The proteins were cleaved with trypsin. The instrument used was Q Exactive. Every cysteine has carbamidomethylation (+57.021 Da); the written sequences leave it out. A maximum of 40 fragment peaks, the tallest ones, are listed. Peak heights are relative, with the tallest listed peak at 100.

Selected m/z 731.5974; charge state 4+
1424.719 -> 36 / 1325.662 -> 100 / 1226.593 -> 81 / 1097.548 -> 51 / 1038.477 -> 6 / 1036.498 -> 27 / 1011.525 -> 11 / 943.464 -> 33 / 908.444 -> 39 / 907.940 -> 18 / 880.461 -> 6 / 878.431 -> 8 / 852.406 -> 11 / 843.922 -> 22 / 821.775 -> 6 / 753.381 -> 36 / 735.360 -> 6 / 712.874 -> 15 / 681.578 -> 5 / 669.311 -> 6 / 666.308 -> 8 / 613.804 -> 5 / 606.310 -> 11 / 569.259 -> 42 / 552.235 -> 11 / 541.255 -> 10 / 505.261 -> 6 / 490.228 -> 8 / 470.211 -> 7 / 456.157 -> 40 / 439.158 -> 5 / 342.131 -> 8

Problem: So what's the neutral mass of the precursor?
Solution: From (m/z − 1.00728) × 4 we get 2922.360 Da.

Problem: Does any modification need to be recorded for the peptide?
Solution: No, there is none to report.

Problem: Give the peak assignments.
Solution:
- 342.131: internal-PED
- 505.261: y(4)
- 552.235: b(5)-NH3
- 569.259: b(5)
- 606.310: y(5)
- 613.804: y(11)++
- 666.308: b(6)
- 712.874: y(13)++
- 735.360: y(6)-H2O
- 753.381: y(6)
- 843.922: y(15)++
- 852.406: b(7)
- 907.940: y(17)++
- 908.444: y(17)++ isotope
- 943.464: y(18)++
- 1036.498: y(20)++
- 1097.548: y(10)
- 1226.593: y(11)
- 1325.662: y(12)
- 1424.719: y(13)

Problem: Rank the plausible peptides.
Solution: NPEDIPWGEAGADFVVESTGVFTDKDK, 99%

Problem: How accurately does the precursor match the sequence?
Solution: Since the calculated m/z is 731.5963, the error works out to +1.6 ppm.

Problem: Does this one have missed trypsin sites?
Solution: 1, namely after K25.

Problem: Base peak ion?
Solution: m/z 1325.662 = y(12); the last 12 residues (VESTGVFTDKDK), charge 1+.

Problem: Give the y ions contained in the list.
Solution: y4, y5, y6, y10, y11, y12, y13, y15, y17, y18 and y20.